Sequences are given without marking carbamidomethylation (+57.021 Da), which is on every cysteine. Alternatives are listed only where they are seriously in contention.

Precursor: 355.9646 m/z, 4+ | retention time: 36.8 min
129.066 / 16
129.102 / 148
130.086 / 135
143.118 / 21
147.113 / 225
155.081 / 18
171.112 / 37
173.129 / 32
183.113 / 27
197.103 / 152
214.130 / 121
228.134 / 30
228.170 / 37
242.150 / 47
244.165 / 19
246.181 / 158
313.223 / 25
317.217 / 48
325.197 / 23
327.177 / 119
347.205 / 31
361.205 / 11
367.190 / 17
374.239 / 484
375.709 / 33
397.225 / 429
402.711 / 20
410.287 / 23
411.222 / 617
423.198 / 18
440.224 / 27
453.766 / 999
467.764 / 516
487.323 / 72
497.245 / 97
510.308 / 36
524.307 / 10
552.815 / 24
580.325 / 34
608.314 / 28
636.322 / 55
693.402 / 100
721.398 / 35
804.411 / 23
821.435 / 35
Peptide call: GRPADRPALLGAVK
Chance of being right: 0.99
Molecular formula: C62H109N21O17
Calculated monoisotopic mass: 1419.8310 Da
Intensity explained: 65%
Bonds covered: 9 of 13
From protein: Polyketide synthase Pks13 (pks13, I6X8D2)
Location: 445-458
Neutral mass: 1419.829 Da
Matched peaks:
129.066 / 16 (GA internal)
129.102 / 148 (y1-H2O+)
130.086 / 135 (y1-NH3+)
143.118 / 21 (LG-CO internal)
147.113 / 225 (y1+)
155.081 / 18 (?)
171.112 / 37 (LG internal)
173.129 / 32 (?)
183.113 / 27 (?)
197.103 / 152 (b2-NH3+)
214.130 / 121 (b2+)
228.134 / 30 (GAV internal)
228.170 / 37 (y2-H2O+)
242.150 / 47 (LGA internal)
244.165 / 19 (y5++)
246.181 / 158 (y2+)
313.223 / 25 (?)
317.217 / 48 (y3+)
325.197 / 23 (RPA internal)
327.177 / 119 (b6++)
347.205 / 31 (?)
361.205 / 11 (?)
367.190 / 17 (b7-NH3++)
374.239 / 484 (y4+)
375.709 / 33 (?)
397.225 / 429 (?)
402.711 / 20 (b8-NH3++)
410.287 / 23 (?)
411.222 / 617 (b8++)
423.198 / 18 (?)
440.224 / 27 (RPAD internal)
453.766 / 999 (?)
467.764 / 516 (b9++)
487.323 / 72 (y5+)
497.245 / 97 (b5+)
510.308 / 36 (?)
524.307 / 10 (b10++)
552.815 / 24 (b11++)
580.325 / 34 (?)
608.314 / 28 (PADRPA internal)
636.322 / 55 (b6-NH3+)
693.402 / 100 (?)
721.398 / 35 (?)
804.411 / 23 (b8-NH3+)
821.435 / 35 (b8+)

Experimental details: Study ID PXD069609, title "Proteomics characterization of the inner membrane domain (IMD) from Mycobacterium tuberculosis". Organism of origin: Mycobacterium tuberculosis TBR27. Membrane domains of Mycobacterium tuberculosis were separated by sucrose density gradient into the inner membrane domain (IMD) and the conventional plasma membrane-cell wall fraction (PM-CW). Proteomes were compared in biological triplicates. A separate IP experiment used PyrD-HA to purify IMD vesicles, with wild-type as negative control. Recorded for this sample: material: inner membrane domain fraction; medium: Middlebrook 7H9 with OADC. The digesting enzyme was trypsin. Data acquired on Q Exactive.